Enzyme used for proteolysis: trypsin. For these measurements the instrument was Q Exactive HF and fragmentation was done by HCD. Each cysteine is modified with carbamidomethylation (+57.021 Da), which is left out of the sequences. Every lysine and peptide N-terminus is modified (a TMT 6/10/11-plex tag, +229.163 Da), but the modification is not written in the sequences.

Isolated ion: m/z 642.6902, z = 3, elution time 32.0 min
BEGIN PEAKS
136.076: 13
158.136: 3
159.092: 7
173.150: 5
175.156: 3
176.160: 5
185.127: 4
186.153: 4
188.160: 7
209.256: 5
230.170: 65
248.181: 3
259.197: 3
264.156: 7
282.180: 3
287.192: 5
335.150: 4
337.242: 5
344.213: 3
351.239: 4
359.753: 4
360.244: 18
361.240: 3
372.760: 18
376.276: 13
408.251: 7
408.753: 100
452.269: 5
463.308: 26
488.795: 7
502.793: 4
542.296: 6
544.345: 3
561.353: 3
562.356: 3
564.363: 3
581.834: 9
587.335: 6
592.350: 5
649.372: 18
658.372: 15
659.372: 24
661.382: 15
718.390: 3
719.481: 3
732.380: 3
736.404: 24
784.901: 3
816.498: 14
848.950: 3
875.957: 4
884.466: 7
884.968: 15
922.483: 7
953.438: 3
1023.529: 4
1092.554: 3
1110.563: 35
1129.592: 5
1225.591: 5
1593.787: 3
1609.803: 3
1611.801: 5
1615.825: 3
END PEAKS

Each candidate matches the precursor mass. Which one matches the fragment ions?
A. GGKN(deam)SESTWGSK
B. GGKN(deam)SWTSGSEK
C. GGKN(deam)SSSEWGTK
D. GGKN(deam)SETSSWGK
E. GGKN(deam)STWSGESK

E - GGKN(deam)STWSGESK. For the b and y ions, the match counts are 12 for A, 13 for B, 10 for C, 10 for D and 17 for E.

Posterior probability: 99%
Peak identities:
y1 +K: 376.276
y2 +S: 463.308
y3 +E: 592.350
y4 +G: 649.372
y5 +S: 736.404
y6 +W: 922.483
y7 +T: 1023.529
y8 +S: 1110.563
y9 +N(deam): 1225.591
b1 +G: 287.192
b2 +G: 344.213
b3^2 +K: 351.239
b4 +N(deam): 816.498
b4^2: 408.753
b5^2 +S: 452.269
b6^2 +T: 502.793
b10^2: 732.380
y5-H2O: 718.390
y8-H2O: 1092.554
a1: 259.197
imm W: 159.092
cleaved tag: 230.170